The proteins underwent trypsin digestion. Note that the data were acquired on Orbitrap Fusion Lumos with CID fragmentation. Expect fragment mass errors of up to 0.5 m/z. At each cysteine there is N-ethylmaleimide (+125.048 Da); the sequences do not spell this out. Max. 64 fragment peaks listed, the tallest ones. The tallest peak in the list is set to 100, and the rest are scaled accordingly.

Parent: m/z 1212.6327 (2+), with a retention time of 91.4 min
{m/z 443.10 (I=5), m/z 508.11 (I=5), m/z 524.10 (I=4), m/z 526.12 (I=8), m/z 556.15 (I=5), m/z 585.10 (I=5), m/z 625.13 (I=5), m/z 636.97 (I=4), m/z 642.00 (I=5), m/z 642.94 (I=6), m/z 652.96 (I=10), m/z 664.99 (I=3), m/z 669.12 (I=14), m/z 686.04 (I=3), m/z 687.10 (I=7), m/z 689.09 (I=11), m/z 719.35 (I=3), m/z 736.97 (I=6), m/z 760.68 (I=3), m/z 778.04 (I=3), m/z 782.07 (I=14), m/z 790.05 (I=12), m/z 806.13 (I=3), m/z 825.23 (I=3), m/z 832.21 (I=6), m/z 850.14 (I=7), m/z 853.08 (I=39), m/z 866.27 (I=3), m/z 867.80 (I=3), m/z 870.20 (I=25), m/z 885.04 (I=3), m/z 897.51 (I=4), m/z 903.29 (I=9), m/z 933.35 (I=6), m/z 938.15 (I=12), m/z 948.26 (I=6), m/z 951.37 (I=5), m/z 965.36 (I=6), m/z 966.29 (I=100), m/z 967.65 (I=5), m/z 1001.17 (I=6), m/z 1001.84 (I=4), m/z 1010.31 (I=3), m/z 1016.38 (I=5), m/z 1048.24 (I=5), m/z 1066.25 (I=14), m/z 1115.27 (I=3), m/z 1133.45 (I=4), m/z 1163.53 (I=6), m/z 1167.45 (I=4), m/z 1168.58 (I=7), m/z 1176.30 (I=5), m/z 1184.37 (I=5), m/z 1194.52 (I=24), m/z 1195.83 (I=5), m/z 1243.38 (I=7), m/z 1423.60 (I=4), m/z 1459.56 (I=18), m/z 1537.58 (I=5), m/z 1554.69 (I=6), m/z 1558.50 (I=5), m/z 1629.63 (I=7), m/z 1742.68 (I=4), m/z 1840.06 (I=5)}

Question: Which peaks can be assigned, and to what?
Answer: 585.10 y5, 686.04 y6, 870.20 y8, 1001.17 y9, 1115.27 y10, 1243.38 y12, 1459.56 y14, 1558.50 y15, 1629.63 y16, 1742.68 y17, 526.12 b5, 866.27 b9, 965.36 b10, 1423.60 b15, 1554.69 b16, 669.12 y6-NH3, 853.08 y8-NH3, 508.11 b5-H2O, 948.26 b10-NH3, 1163.53 b12-H2O, 1537.58 b16-NH3

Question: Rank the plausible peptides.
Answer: QLVANGVIAVSEGANMPSTPEAIR - 0.99

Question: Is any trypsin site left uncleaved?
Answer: Count: 0.

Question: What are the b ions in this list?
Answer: b5, b9, b10, b15 and b16.

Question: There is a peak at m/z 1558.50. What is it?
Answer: The ion observed at m/z 1558.50 is y15. It represents the last 15 residues (VSEGANMPSTPEAIR), charge 1+.

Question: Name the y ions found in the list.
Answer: y5, y6, y8, y9, y10, y12, y14, y15, y16 and y17.